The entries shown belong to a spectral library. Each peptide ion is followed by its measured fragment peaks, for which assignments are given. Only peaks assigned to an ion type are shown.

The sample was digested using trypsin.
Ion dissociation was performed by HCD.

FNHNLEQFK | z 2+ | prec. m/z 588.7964
'84.045' '390' "immonium E-H2O"
'84.081' '344' "immonium K-NH3"
'86.097' '999' "immonium L/I"
'101.072' '303' "immonium Q"
'102.056' '275' "immonium E"
'110.072' '512' "immonium H"
'120.081' '526' "immonium F"
'129.102' '433' "y1-H2O"
'130.087' '257' "y1-NH3"
'147.113' '441' "y1"
'294.181' '161' "y2"
'458.237' '211' "y7^2+"
'580.276' '592' "parent-NH3^2+"
'778.411' '157' "y6"
How sure: firm

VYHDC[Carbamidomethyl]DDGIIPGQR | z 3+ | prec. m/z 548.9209
'136.076' '24' "immonium Y"
'158.093' '14' "y1-NH3"
'175.119' '90' "y1"
'186.088' '15' "int GQ"
'229.130' '204' "y4^2+"
'253.094' '41' "int HD"
'276.065' '13' "int DC[Carbamidomethyl]"
'283.141' '49' "int PGQ"
'285.672' '14' "y5^2+"
'286.151' '15' "y2-NH3"
'301.128' '23' "int YH"
'303.178' '18' "y2"
'343.174' '17' "y3-NH3"
'360.199' '134' "y3"
'400.198' '67' "b3"
'416.156' '19' "int YHD"
'440.226' '101' "y4-NH3"
'457.253' '999' "y4"
'481.672' '16' "b8^2+"
'515.223' '56' "b4"
'528.151' '19' "int HDC[Carbamidomethyl]D"
'570.337' '165' "y5"
'675.259' '21' "b5"
'790.289' '24' "b6"
'887.302' '13' "b7-H2O"
'905.310' '39' "b7"
'934.334' '28' "a8"
'944.326' '15' "b8-H2O"
'962.332' '287' "b8"
'1047.420' '92' "a9"
'1057.408' '16' "b9-H2O"
'1075.416' '157' "b9"
How sure: firm

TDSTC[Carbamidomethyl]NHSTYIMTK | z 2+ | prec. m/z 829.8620
'129.103' '430' "y1-H2O"
'130.087' '294' "y1-NH3"
'136.076' '198' "immonium Y"
'147.113' '500' "y1"
'189.088' '110' "a2"
'217.082' '293' "b2"
'230.150' '239' "y2-H2O"
'233.096' '97' "int MT"
'248.161' '999' "y2"
'286.104' '125' "b3-H2O"
'304.116' '106' "b3"
'361.191' '99' "y3-H2O"
'379.201' '810' "y3"
'387.154' '119' "b4-H2O"
'492.285' '205' "y4"
'575.221' '66' "b10-H2O^2+"
'627.784' '121' "y10^2+"
'640.772' '64' "b11^2+"
'655.354' '120' "y5"
'678.309' '86' "y11^2+"
'712.822' '65' "y12-H2O^2+"
'713.319' '73' "y12-NH3^2+"
'721.823' '373' "y12^2+"
'756.401' '94' "y6"
'779.343' '73' "y13^2+"
'788.297' '146' "a7"
'816.292' '190' "b7"
'820.854' '100' "parent-H2O^2+"
'821.357' '224' "parent-NH3^2+"
'843.427' '300' "y7"
'885.316' '66' "b8-H2O"
'903.326' '166' "b8"
'980.489' '215' "y8"
'986.361' '136' "b9-H2O"
'1004.376' '174' "b9"
'1094.534' '129' "y9"
'1149.429' '220' "b10-H2O"
'1150.419' '229' "b10-NH3"
'1167.440' '430' "b10"
'1252.534' '83' "a11"
'1254.557' '105' "y10"
'1262.521' '78' "b11-H2O"
'1263.528' '114' "b11-H2O M+1"
'1280.523' '457' "b11"
'1411.561' '181' "b12"
How sure: firm

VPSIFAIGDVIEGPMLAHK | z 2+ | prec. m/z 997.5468
'147.113' '217' "y1"
'157.098' '135' "int PS-CO"
'167.082' '150' "int PS-H2O"
'169.134' '141' "a2"
'173.129' '149' "int SI-CO"
'185.092' '247' "int PS"
'185.165' '159' "int VI-CO"
'197.129' '234' "b2"
'201.124' '128' "int SI"
'213.160' '189' "int VI"
'243.135' '161' "int IE"
'261.160' '244' "int IF"
'266.153' '183' "b3-H2O"
'280.167' '393' "int PSI-H2O"
'284.164' '458' "b3"
'298.176' '358' "int PSI"
'357.176' '123' "int AIGD"
'369.252' '186' "a4"
'397.244' '211' "b4"
'445.244' '125' "int PSIF"
'498.272' '154' "y9^2+"
'516.285' '299' "int PSIFA"
'597.339' '140' "b6-H2O"
'615.351' '210' "b6"
'700.442' '152' "a7"
'728.435' '235' "b7"
'753.409' '561' "y7"
'882.460' '261' "y8"
'900.488' '139' "b9"
'995.529' '207' "y9"
'1094.598' '223' "y10"
'1266.654' '999' "y12"
'1379.739' '460' "y13"
'1450.783' '336' "y14"
'1597.845' '280' "y15"
'1598.839' '457' "y15 M+1"
'1797.978' '184' "y17"
How sure: firm